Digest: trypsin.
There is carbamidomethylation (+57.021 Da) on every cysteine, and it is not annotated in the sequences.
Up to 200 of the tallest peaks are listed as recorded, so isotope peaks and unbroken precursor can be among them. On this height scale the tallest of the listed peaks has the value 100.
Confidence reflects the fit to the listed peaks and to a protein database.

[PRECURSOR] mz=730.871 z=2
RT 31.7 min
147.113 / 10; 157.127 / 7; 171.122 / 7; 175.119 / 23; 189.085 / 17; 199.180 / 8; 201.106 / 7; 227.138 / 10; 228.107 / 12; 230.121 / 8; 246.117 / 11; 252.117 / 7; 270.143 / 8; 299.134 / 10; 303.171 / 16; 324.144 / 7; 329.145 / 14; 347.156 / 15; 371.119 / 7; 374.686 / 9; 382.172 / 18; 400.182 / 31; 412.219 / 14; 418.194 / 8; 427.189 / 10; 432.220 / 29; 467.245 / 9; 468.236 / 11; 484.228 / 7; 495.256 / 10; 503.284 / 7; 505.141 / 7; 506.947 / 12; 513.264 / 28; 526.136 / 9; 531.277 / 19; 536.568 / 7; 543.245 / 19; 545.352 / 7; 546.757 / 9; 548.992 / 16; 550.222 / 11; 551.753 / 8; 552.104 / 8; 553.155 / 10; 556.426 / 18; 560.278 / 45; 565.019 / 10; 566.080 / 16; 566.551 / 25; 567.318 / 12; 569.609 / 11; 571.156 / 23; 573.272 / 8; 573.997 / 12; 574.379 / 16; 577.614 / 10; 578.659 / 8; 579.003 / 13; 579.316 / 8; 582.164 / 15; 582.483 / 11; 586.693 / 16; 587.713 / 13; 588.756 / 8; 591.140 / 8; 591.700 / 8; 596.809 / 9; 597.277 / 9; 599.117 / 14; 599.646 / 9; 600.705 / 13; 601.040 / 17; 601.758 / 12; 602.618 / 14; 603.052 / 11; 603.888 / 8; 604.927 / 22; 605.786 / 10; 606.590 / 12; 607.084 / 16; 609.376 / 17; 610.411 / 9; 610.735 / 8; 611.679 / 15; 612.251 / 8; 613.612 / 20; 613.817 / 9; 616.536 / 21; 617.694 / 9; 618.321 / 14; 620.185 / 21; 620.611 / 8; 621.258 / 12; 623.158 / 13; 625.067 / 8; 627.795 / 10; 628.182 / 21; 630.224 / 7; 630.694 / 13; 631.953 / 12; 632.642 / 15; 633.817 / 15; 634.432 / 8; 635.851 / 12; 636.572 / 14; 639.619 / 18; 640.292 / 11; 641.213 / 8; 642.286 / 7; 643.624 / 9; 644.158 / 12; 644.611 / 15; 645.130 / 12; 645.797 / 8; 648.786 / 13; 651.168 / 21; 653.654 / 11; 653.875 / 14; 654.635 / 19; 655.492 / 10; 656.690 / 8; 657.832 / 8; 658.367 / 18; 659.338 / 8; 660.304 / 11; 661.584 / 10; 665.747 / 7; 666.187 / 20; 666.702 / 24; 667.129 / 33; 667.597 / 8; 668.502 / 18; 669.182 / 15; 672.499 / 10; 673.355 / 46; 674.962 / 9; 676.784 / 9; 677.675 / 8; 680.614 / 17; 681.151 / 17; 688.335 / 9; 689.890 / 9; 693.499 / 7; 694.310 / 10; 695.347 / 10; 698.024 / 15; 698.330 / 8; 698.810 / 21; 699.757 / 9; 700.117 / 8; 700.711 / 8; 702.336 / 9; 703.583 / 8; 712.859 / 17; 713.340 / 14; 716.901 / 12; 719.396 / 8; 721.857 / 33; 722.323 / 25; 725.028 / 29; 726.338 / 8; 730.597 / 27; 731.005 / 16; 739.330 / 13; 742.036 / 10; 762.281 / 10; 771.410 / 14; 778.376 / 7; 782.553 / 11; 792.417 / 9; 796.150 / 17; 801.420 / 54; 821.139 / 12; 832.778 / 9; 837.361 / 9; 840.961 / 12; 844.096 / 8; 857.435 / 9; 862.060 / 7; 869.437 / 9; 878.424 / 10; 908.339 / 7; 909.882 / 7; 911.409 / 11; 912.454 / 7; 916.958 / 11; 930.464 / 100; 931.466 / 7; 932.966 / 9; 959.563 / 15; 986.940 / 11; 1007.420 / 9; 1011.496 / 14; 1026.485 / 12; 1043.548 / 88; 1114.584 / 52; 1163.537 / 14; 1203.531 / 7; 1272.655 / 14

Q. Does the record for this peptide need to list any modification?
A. No reportable modification.

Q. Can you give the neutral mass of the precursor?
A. Mass (neutral) 1459.727 Da, computed as (m/z − 1.00728) × 2.

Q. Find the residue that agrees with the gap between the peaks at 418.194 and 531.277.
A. Here the gap is 113.083, a match for leucine or isoleucine (L/I) with its residue mass of 113.084.

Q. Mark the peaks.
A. y1+ (175.119), y3+ (432.220), y4+ (560.278), y6+ (801.420), y7+ (930.464), y8+ (1043.548), y9+ (1114.584), y11+ (1272.655), b2+ (189.085), b4+ (347.156), b5+ (418.194), b6+ (531.277), y7-H2O+ (912.454), b4-H2O+ (329.145), b5-H2O+ (400.182), b6-H2O+ (513.264), a6+ (503.284), y7+ M+1 (931.466)

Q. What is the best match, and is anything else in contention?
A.
#1 TSGTALEQLQEQR, 99%

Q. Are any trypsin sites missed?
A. None present.